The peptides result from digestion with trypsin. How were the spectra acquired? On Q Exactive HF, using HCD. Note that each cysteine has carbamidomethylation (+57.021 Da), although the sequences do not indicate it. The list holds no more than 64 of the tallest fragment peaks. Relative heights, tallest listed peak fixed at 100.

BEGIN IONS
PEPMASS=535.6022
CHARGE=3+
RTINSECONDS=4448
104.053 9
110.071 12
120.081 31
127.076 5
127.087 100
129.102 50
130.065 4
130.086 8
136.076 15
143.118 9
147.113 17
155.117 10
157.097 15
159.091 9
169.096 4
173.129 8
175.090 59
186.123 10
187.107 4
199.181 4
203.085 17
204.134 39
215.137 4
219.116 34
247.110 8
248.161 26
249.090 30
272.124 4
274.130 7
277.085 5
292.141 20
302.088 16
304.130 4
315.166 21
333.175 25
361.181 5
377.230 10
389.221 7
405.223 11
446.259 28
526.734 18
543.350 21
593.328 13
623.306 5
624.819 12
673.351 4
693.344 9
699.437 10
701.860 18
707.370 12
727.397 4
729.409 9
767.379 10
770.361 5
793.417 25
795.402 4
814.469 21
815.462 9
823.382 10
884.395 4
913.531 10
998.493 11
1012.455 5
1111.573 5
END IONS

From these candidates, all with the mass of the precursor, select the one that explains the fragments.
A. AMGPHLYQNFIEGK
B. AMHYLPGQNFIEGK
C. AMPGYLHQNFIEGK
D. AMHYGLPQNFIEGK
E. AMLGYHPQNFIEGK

Candidate A, AMGPHLYQNFIEGK.

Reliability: 0.99
Identified fragments: 104.05 -> immonium M | 110.07 -> immonium H | 120.08 -> immonium F | 129.10 -> y1-H2O | 130.09 -> y1-NH3 | 136.08 -> immonium Y | 147.11 -> y1 | 175.09 -> a2 | 186.12 -> y2-H2O | 187.11 -> y2-NH3 | 203.09 -> b2 | 204.13 -> y2 | 292.14 -> int GPH | 315.17 -> y3-H2O | 333.18 -> y3 | 405.22 -> int GPHL | 446.26 -> y4 | 593.33 -> y5 | 624.82 -> y10++ | 673.35 -> y11++ | 693.34 -> y12-NH3++ | 701.86 -> y12++ | 707.37 -> y6 | 767.38 -> y13++ | 770.36 -> b7 | 998.49 -> y8 | 1012.46 -> b9 | 1111.57 -> y9